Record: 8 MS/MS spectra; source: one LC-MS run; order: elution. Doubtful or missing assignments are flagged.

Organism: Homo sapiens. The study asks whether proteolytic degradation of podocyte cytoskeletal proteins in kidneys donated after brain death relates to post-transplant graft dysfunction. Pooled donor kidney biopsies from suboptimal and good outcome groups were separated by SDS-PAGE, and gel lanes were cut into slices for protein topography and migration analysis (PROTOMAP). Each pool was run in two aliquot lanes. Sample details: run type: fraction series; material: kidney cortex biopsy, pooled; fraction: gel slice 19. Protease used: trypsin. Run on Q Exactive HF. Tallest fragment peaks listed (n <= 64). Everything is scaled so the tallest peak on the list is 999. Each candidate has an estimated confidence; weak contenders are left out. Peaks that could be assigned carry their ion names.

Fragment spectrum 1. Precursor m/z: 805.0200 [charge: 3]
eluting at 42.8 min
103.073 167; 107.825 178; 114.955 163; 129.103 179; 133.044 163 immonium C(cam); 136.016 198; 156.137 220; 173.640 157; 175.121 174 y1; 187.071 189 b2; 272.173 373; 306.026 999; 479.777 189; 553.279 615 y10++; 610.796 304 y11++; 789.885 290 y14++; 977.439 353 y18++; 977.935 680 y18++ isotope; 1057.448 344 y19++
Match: EGIC(+57.02)GSC(+57.02)AMNIN(+0.98)GGNTLAC(+57.02)TRR, fairly high, 85%
Modifications: carbamidomethylation on C4, carbamidomethylation on C7, deamidation on N12 and carbamidomethylation on C19
Monoisotopic mass: 2412.0403 Da
Intensity explained: 52%
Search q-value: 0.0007

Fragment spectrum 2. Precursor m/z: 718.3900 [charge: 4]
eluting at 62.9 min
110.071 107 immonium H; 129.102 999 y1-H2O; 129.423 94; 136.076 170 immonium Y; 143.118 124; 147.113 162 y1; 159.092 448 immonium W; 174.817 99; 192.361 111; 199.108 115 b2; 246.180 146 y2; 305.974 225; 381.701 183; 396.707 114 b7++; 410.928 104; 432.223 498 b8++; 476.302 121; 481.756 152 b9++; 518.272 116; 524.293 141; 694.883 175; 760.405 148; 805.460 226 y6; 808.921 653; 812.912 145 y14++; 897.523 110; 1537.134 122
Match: TPDKVNHAVLAVGYGEKN(+0.98)GIPYWIVK with an M+1 precursor, medium, 80%; alternatively TPDKVNHAVLAVGYGEKNGIPYWIVK with an M+2 precursor, very low, 5%
Either deamidation, or the instrument picked a heavier isotope.

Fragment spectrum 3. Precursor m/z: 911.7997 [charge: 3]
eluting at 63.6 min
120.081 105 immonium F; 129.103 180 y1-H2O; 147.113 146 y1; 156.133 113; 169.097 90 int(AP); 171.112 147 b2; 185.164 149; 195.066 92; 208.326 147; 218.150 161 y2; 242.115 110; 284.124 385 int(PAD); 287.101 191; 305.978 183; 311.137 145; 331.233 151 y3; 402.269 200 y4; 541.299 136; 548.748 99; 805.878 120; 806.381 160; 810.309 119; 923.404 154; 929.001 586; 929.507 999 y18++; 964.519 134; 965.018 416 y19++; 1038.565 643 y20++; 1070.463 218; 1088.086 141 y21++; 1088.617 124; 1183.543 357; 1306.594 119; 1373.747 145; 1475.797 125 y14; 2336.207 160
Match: LGNNC(+57.02)VFAPADVTSEKDVQ(+0.98)TALALAK, medium, 65%

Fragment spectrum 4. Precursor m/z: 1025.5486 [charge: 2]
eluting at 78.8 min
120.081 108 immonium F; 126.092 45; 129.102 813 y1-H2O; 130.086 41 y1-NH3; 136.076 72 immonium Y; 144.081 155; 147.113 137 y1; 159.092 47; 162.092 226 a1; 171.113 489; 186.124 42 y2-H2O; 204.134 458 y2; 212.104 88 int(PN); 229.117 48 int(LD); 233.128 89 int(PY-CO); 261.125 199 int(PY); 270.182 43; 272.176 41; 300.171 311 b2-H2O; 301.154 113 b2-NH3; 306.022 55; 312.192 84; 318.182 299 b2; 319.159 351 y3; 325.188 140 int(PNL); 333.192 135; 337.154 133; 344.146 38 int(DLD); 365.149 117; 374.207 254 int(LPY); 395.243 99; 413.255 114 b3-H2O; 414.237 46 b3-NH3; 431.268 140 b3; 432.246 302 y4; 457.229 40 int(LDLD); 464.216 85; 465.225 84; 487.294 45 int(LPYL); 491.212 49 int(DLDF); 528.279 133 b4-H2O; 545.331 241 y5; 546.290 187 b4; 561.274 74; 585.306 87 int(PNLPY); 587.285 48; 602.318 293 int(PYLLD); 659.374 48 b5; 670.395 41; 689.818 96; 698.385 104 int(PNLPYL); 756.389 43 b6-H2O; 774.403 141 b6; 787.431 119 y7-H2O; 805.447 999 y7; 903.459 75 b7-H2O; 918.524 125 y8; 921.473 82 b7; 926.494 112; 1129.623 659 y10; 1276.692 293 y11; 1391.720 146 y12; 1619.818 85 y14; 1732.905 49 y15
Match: (+42.01)-FKLDLDFPNLPYLLDGK, medium, 80%

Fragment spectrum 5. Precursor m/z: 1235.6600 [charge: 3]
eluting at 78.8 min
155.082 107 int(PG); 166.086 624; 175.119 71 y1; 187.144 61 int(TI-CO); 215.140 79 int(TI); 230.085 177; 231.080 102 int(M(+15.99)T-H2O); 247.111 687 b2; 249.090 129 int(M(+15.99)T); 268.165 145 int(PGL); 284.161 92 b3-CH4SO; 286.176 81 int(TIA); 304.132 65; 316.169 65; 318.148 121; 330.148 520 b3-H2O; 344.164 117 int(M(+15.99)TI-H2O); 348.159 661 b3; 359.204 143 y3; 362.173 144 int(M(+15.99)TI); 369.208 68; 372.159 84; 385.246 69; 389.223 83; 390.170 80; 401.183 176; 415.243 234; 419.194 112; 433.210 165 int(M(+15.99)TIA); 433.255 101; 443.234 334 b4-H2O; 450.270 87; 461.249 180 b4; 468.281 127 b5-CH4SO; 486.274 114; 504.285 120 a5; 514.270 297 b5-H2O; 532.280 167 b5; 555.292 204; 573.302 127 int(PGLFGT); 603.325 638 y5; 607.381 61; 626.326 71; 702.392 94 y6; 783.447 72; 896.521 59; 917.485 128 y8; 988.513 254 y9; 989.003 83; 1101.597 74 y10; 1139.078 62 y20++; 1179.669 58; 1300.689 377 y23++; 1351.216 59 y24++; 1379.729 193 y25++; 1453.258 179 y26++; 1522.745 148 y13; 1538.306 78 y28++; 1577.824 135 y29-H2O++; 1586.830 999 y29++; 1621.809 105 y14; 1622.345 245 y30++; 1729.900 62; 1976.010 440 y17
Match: VM(+15.99)TIAPGLFGTPLLTSLPEKVC(+57.02)NFLASQVPFPSR with an M+1 precursor, high, 99%
Modifications: oxidation on M2 and carbamidomethylation on C22
Monoisotopic mass: 3702.9517 Da
Intensity explained: 75%
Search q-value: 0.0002

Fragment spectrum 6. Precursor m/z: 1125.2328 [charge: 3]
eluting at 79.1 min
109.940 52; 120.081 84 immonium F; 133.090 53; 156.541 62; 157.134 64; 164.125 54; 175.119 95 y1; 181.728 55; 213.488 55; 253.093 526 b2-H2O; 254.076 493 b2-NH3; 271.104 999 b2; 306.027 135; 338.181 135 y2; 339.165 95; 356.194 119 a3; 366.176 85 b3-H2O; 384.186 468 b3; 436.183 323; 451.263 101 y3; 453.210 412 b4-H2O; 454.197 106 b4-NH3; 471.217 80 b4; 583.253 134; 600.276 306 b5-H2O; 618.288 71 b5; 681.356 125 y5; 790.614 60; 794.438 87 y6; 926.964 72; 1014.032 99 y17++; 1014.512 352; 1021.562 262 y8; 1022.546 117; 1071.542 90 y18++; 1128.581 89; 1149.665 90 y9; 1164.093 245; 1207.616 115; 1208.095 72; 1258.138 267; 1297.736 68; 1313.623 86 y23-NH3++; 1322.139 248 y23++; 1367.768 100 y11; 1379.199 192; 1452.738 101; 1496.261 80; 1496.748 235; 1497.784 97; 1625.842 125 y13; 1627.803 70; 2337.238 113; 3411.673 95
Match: (+42.01)-NNLSFIETSALDSTNVEEAFKNILTEIYR, fairly high, 85%
Modifications: acetylation on the N-terminus
Monoisotopic mass: 3372.6725 Da
Intensity explained: 60%
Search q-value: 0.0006

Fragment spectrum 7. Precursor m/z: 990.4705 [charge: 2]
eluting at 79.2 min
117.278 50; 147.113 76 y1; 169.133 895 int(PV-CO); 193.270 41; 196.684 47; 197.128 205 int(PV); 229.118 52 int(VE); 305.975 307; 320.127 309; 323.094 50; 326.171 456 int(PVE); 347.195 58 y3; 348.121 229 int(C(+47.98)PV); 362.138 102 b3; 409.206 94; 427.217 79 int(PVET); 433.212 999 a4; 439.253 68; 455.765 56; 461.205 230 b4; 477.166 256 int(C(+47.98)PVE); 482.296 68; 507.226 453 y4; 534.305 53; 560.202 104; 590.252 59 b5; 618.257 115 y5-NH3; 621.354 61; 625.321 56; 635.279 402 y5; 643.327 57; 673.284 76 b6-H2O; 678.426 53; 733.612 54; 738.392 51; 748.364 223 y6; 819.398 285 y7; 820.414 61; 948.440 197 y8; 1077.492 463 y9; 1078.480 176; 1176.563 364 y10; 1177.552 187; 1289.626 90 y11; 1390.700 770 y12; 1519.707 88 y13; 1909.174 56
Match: IC(+47.98)PVETLVEEAIQC(+57.02)AEK, fairly high, 85%
Modifications: trioxidation on C2 and carbamidomethylation on C14
Monoisotopic mass: 1978.9227 Da
Intensity explained: 78%

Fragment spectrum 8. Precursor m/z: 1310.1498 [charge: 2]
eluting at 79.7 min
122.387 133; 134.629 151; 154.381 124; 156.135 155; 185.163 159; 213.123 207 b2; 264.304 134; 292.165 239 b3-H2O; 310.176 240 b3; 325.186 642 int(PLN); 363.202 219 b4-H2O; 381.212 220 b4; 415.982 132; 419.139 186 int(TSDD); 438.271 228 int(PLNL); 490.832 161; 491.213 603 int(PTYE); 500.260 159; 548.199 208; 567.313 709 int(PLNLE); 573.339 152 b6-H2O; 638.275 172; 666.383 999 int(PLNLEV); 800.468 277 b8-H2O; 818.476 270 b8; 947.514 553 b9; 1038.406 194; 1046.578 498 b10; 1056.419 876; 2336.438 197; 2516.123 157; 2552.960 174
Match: (+42.01)-LGPAPLNLEVPTYEFTSDDMVIVG, low, 40%